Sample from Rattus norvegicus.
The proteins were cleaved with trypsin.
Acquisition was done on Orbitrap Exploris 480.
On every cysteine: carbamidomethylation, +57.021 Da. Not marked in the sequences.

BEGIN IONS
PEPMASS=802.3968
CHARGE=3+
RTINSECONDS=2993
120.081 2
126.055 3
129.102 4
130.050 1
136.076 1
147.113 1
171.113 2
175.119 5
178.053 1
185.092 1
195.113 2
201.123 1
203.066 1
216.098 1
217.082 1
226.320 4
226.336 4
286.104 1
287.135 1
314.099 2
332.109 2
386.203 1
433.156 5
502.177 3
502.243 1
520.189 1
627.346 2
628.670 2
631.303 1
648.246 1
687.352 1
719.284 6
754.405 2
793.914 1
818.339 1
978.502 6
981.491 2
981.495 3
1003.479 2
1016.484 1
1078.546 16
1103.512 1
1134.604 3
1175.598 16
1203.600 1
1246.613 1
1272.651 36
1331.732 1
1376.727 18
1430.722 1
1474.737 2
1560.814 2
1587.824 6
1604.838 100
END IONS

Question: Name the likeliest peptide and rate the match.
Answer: (ac)-SSDTSQAVITTPPPPSMPHKER
Match probability: 0.99

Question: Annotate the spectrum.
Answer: 1272.65 (y11); 1175.60 (y10); 1078.55 (y9); 719.28 (b7); 978.50 (y18-NH3²⁺); 1587.82 (y14); 433.16 (b4); 175.12 (y1); 502.18 (b5-H2O); 981.50 (y8); 314.10 (b3-H2O); 332.11 (b3); 1474.74 (y13); 130.05 (b1); 287.14 (y2-NH3); 687.35 (y12²⁺); 648.25 (b6); 386.20 (internal SQAV); 217.08 (b2); 520.19 (b5)

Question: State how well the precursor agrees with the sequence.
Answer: Calculation gives m/z 802.3970, hence an error of -0.3 ppm.

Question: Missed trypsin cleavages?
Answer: 1 (after K20).

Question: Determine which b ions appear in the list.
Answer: b1, b2, b3, b4, b5, b6 and b7.

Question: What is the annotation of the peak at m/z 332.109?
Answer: mz=332.109; ion=b3; description=the first 3 residues (SSD), charge 1+